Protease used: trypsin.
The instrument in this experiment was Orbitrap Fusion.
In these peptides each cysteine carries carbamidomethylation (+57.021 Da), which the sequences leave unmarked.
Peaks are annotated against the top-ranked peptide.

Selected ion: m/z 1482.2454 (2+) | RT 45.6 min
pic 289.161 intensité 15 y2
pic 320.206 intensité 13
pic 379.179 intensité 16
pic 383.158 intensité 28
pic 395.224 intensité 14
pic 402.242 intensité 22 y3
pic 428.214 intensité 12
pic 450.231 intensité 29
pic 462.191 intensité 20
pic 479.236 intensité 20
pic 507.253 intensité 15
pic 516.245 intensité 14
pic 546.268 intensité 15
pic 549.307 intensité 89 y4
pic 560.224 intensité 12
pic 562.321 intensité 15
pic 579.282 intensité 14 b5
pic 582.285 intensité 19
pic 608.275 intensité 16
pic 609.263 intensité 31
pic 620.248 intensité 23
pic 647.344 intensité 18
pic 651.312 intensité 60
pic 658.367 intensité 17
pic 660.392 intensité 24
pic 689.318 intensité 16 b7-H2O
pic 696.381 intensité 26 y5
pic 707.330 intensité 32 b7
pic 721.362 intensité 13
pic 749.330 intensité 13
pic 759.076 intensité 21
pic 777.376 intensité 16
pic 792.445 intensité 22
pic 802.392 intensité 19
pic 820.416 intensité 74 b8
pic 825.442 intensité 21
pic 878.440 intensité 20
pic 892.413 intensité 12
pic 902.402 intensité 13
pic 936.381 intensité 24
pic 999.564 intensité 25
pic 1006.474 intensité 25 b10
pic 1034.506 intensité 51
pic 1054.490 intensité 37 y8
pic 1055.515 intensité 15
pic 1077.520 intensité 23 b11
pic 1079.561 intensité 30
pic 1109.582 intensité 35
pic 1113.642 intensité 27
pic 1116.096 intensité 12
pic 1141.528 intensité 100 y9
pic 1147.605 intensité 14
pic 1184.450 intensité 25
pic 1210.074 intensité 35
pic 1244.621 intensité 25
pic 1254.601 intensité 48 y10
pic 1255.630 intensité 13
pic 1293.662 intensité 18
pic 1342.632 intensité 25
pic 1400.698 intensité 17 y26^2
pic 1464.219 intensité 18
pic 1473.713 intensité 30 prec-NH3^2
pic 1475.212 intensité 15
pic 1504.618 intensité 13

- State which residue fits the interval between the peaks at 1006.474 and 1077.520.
  Gap: 71.046 | Match: alanine (A) | Residue mass: 71.037

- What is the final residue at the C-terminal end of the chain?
  Residue: arginine (R).

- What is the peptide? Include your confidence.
  YTNVTAGIGEAYTGVVLLSNDEFFLNR [0.99]